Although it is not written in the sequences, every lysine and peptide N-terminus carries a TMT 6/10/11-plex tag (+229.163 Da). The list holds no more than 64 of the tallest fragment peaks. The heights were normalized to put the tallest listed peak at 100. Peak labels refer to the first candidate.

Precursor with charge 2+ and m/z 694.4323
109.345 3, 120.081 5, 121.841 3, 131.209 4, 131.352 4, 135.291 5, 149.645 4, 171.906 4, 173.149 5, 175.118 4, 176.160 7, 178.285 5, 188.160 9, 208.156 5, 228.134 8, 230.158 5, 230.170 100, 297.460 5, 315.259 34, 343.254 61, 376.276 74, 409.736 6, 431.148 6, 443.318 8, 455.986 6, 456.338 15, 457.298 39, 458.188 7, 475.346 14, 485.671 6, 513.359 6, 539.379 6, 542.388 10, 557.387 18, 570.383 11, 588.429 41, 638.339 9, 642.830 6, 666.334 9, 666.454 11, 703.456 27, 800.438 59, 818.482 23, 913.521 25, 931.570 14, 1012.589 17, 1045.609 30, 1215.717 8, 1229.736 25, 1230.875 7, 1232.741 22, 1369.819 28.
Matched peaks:
376.276,y1 +K
475.346,y2 +V
588.429,y3 +L
703.456,y4 +D
818.482,y5 +D
931.570,y6 +I
1045.609,y7 +N
343.254,b1 +I
457.298,b2 +N
570.383,b3 +I
800.438,b5 +DD
913.521,b6 +L
1012.589,b7 +V
315.259,a1
542.388,a3
228.134,internal-NI
458.188,internal-NIDD
230.170,intact tag
First choice: INIDDLVK
Confidence in the match: 99%
Modified residues: only the fixed ones | Molecular formula: C57[13C]8H112N12[15N]2O18 | Calculated monoisotopic mass: 1386.8488 Da | Mass error: +0.9 ppm | Share of listed intensity explained: 68% | Source protein: Mitochondrial proton/calcium exchanger protein (LETM1, A0A8C0QPW4) | Measured neutral mass: 1386.850 Da

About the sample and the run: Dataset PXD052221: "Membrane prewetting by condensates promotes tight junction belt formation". Origin (species): Canis lupus familiaris. Sample details: strain: MDCK-II. For digestion, trypsin was used. Instrument | Orbitrap Fusion Lumos.